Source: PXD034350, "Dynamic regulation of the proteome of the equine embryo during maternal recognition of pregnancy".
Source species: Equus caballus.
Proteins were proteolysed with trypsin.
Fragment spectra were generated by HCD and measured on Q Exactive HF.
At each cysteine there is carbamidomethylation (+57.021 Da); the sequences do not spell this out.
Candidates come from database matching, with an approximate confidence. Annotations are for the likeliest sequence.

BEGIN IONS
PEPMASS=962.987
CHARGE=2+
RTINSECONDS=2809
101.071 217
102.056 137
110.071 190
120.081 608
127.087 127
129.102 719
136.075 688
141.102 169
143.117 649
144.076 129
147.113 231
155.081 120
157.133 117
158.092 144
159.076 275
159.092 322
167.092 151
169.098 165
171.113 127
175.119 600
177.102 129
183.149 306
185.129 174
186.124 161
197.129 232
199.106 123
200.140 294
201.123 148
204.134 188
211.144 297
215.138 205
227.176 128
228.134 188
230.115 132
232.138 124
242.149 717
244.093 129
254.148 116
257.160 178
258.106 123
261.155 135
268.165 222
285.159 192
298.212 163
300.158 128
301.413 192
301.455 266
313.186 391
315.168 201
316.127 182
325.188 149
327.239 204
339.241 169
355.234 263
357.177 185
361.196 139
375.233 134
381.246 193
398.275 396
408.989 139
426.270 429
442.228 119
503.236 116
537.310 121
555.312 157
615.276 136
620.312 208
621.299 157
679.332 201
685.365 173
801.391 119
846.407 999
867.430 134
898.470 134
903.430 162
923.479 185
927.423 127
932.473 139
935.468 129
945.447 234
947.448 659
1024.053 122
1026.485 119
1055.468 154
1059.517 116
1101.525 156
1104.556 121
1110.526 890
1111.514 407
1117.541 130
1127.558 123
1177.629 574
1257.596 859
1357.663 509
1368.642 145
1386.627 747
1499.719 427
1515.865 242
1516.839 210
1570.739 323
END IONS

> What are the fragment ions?
- 101.071: a2
- 102.056: immonium E
- 120.081: immonium F
- 136.075: immonium Y
- 158.092: y1-NH3
- 159.092: immonium W
- 175.119: y1
- 242.149: b3
- 298.212: LLA internal
- 327.239: a4
- 355.234: b4
- 361.196: y2
- 398.275: a5
- 426.270: b5
- 620.312: y5
- 846.407: y7
- 947.448: y8
- 1110.526: y9
- 1257.596: y10
- 1368.642: y11-H2O
- 1386.627: y11
- 1499.719: y12
- 1570.739: y13

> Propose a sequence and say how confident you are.
AGLLALEFYTPETASWR
Certainty: 90%
Next best: nothing close